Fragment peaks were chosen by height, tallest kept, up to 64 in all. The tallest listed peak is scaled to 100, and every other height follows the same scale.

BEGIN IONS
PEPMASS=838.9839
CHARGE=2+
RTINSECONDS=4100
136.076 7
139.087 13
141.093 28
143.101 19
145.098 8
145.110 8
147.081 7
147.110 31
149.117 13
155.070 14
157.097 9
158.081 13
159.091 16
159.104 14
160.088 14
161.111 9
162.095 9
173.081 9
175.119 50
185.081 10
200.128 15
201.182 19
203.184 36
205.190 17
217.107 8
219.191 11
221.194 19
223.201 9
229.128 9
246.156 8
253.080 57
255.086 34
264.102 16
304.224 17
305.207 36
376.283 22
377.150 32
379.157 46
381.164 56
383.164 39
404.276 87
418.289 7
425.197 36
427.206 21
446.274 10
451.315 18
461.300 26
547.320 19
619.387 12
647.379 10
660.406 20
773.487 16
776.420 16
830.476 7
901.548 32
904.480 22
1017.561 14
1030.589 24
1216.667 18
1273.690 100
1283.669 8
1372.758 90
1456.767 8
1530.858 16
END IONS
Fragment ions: y1 +R 175.12; y2 +A 246.16; y4 +SI 446.27; y5 +T 547.32; y6 +L 660.41; y7 +L 773.49; y8 +Q 901.55; y9 +E 1030.59; y10 +W 1216.67; y11 +G 1273.69; b1 +[iTRAQ8plex]-V 404.28; b2 +G 461.30; b3 +W 647.38; b4 +E 776.42; b5 +Q 904.48; b6 +L 1017.56; y2-NH3 229.13; a1 376.28; a3 619.39; prec-NH3++ 830.48; W immonium 159.09
ID: [iTRAQ8plex]-VGWEQLLTSIAR
Confidence: 99%
Mods: an iTRAQ 8-plex tag on the N-terminus
Chemical formula: C69[13C]7H125N20[15N]O21
Calculated monoisotopic mass: 1675.9564 Da
Bond coverage: 10 of 11
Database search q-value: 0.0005
Precursor neutral mass: 1675.953 Da

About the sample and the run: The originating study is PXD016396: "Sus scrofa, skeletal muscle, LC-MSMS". The sample derives from Sus scrofa domesticus. Sample conditions: run type: fraction series; strain: Duroc x Landrace x Large White crossbred; material: longissimus dorsi skeletal muscle; multiplexed diets: control (1.31% lysine), lysine deficiency (0.83% lysine), lysine rescue, pooled reference; fraction: 14. The protease here was trypsin. Recorded with HCD fragmentation (instrument: Orbitrap Fusion).